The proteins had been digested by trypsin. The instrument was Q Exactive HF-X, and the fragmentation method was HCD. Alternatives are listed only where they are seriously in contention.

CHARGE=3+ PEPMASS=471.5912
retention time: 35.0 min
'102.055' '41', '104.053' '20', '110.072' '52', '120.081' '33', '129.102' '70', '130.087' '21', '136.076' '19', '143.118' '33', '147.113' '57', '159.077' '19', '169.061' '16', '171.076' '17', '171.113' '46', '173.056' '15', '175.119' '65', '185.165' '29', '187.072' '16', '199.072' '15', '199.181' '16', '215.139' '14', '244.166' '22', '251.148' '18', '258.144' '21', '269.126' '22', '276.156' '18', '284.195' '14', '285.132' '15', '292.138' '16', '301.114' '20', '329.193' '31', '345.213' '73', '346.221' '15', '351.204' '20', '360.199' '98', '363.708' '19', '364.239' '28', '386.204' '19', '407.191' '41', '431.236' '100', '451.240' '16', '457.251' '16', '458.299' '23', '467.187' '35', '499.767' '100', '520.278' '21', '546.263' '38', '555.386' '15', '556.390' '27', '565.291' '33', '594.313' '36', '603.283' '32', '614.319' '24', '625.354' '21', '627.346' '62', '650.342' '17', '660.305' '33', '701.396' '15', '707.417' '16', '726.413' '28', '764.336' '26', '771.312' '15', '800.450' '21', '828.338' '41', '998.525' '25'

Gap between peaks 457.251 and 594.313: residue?
A residue mass of 137.059, that of histidine (H), matches the observed gap of 137.062.

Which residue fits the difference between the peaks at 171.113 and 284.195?
The interval measures 113.082 and matches leucine or isoleucine (L/I), residue mass 113.084.

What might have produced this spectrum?
  IGIMPGHIHQPGR	99%

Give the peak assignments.
104.05 imm. M | 110.07 imm. H | 143.12 a2 | 171.11 b2 | 175.12 y1 | 284.20 b3 | 292.14 internal PGH | 329.19 y3 | 451.24 y8++ | 457.25 y4 | 499.77 y9++ | 565.29 y10++ | 594.31 y5 | 650.34 y12++ | 998.53 y9
Further peaks fit a co-eluting peptide: LLHFNEGGDAGQR [z=3] - 360.20 y3 | 431.24 y4 | 546.26 y5 | 603.28 y6 | 660.31 y7